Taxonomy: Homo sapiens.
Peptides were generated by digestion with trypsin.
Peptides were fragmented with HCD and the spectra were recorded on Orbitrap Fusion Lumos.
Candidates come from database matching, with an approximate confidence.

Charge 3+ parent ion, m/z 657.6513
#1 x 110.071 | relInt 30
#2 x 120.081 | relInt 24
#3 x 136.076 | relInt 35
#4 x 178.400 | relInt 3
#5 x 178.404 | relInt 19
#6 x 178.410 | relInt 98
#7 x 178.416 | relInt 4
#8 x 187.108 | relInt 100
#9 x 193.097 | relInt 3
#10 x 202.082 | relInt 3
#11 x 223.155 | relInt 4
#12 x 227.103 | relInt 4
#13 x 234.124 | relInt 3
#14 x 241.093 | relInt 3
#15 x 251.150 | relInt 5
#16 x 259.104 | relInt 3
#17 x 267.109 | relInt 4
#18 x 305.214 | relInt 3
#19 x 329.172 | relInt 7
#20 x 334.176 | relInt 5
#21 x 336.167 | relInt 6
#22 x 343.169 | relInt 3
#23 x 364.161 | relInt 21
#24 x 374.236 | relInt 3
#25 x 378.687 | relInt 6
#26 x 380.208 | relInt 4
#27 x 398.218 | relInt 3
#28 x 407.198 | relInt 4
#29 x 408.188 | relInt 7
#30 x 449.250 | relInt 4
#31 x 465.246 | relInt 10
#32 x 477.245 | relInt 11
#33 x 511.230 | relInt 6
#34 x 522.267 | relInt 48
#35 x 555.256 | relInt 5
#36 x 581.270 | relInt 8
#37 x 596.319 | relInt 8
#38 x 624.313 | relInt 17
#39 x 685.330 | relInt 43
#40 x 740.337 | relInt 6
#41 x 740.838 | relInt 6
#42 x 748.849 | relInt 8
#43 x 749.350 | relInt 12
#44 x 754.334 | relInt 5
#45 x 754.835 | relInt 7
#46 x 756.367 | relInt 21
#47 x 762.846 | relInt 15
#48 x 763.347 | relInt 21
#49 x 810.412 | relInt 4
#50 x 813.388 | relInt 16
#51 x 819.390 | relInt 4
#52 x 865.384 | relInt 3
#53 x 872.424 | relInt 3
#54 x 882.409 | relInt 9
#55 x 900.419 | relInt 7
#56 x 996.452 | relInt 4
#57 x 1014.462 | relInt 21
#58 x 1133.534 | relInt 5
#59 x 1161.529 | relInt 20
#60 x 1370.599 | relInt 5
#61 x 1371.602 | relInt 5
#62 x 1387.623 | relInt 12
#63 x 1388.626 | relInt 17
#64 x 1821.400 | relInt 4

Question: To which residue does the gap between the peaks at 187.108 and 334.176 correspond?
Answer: For a gap of 147.068, the match is phenylalanine (F), with residue mass 147.068.

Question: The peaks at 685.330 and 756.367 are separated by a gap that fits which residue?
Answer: The spacing comes out at 71.037. That corresponds to alanine (A), residue mass 71.037.

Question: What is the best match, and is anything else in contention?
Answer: [+304.2071]-C[+57.0215]GYAGSNFPEHIFPA (prob. 0.99)

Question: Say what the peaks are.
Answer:
ion	m/z
imm. H	110.071
imm. F	120.081
imm. Y	136.076
y2	187.108
int SN	202.082
int HI-CO	223.155
int PE	227.103
int GSN-H2O	241.093
int HI	251.150
int GSN	259.104
int EH	267.109
whole tag	305.214
y3	334.176
int PEH	364.161
int HIF	398.218
b1	465.246
int PEHI	477.245
int FPEH	511.230
b2	522.267
int PEHIF	624.313
b3	685.330
b11-NH3 2+	754.334
b11-NH3 2+ iso1	754.835
b4	756.367
b11 2+	762.846
b11 2+ iso1	763.347
y7	810.412
b5	813.388
b12 2+	819.390
a6	872.424
b6-H2O	882.409
b6	900.419
b7-H2O	996.452
b7	1014.462
a8	1133.534
b8	1161.529
b10-NH3	1370.599
b10-NH3 iso1	1371.602
b10	1387.623
b10 iso1	1388.626